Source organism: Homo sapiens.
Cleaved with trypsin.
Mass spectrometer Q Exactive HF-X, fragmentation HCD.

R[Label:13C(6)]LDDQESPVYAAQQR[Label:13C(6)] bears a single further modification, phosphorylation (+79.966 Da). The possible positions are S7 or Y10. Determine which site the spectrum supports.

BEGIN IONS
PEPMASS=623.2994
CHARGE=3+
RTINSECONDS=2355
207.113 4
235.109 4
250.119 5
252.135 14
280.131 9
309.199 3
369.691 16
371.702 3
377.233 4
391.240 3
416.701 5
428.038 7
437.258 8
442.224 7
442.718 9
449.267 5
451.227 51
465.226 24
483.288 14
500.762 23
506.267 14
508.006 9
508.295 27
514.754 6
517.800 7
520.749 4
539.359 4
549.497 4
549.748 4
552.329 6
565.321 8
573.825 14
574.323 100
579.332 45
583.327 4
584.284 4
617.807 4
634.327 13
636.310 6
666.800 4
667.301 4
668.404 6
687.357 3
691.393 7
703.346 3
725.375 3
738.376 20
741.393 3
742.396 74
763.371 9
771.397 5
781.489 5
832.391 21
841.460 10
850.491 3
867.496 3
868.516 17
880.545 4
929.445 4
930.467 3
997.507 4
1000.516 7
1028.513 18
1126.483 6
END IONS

Compatible with y6 at 742.396, y7 at 841.460 and b9 at 1126.483: S7. Not compatible: Y10. site: S7 | peptide: R[Label:13C(6)]LDDQES[Phospho]PVYAAQQR[Label:13C(6)].

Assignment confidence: 0.99
Peak labels: y6 = 742.396 | y5 = 579.332 | y4 = 508.295 | b8-H3PO4 2+ = 465.226 | b7-H3PO4 = 832.391 | b9-H3PO4 = 1028.513 | b4 = 506.267 | b5 = 634.327 | y7 = 841.460 | b6 = 763.371 | y3 = 437.258 | b9 = 1126.483 | b7-H3PO4 2+ = 416.701 | b8-H3PO4 = 929.445 | y2 = 309.199 | b3 = 391.240 | y6-NH3 = 725.375 | y6 2+ = 371.702